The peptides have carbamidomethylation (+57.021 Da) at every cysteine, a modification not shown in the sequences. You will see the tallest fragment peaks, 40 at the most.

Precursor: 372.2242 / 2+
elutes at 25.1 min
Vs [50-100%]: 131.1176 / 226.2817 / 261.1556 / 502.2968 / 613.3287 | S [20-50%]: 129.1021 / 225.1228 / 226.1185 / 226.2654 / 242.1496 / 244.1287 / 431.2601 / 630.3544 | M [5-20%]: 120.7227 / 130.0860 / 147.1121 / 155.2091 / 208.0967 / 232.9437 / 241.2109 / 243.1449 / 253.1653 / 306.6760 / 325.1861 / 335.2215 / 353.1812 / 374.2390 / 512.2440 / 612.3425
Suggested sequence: LQAGINK
How sure: almost certain, 99%
PTMs: none
Molecular formula: C32H58N10O10
Theoretical neutral mass: 742.4337 Da
Order taken from the database: none
Fragment annotation:
129.1021: y1-H2O
130.0860: y1-NH3
147.1121: y1
225.1228: b2-NH3
242.1496: b2
243.1449: y2-H2O
244.1287: y2-NH3
261.1556: y2
353.1812: b4-NH3
374.2390: y3
431.2601: y4
502.2968: y5
613.3287: y6-NH3
630.3544: y6

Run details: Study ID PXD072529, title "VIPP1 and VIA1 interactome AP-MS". Organisms in this study: Synechocystis sp. PCC 6803 and Chlamydomonas reinhardtii. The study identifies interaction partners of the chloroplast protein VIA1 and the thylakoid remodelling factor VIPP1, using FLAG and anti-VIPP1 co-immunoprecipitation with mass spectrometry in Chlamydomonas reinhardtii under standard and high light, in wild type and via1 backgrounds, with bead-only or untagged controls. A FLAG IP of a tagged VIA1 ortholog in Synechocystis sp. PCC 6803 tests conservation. Experimental condition: extract: co-immunoprecipitation eluate, in-gel trypsin digest. Proteolysis: trypsin. Fragmentation mode: HCD.